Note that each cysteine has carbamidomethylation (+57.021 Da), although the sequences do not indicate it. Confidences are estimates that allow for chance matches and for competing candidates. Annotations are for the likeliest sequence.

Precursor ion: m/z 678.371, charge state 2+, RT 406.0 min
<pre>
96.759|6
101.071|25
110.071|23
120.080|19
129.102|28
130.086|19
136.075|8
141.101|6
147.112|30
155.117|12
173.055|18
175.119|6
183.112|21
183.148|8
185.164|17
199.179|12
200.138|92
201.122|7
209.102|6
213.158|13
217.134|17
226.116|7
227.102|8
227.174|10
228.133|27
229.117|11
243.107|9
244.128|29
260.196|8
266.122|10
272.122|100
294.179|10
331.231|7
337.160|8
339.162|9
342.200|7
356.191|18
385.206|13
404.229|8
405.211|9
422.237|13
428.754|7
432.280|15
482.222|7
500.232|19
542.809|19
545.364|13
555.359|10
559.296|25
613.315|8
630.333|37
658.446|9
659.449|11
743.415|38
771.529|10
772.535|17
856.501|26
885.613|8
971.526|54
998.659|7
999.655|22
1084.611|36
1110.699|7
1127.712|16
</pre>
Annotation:
101.07: imm Q
110.07: imm H
120.08: imm F
129.10: y1-H2O
130.09: y1-NH3
147.11: y1
173.06: b2
185.16: internal VL-CO
199.18: internal II-CO
201.12: internal LD-CO
209.10: internal AH
213.16: internal VL
227.17: internal II
229.12: internal LD
244.13: a3
266.12: internal HQ
272.12: b3
294.18: y2
337.16: internal AHQ
342.20: internal LDI
385.21: b4
404.23: y3-H2O
405.21: y3-NH3
422.24: y3
428.75: y7++
482.22: b5-H2O
500.23: b5
542.81: y9++
559.30: y4
613.32: b6
630.33: y5
743.42: y6
856.50: y7
971.53: y8
1084.61: y9
Interpretation: DGVLDIIAHQFK (prob. 0.99)
Chemical formula: C62H98N16O18
Calculated monoisotopic mass: 1354.7245 Da
Protein: Lipoxygenase domain-containing protein (TRIADDRAFT_63720, B3RR87)
Observed mass: 1354.727 Da
Order taken from the database: D1-G2
Looks chimeric with: NLQNLLILTAIK [z=2] - b2 228.13, y2 260.20, y3 331.23, b3 356.19, y4 432.28, y5 545.36, y6 658.45, y7 771.53, y9 998.66

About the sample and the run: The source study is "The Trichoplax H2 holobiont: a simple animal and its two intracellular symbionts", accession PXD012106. The sample comes from Trichoplax sp. H2. Sample conditions: material: whole animals. Enzyme used for proteolysis: trypsin. Spectra from Q Exactive, fragmentation method HCD.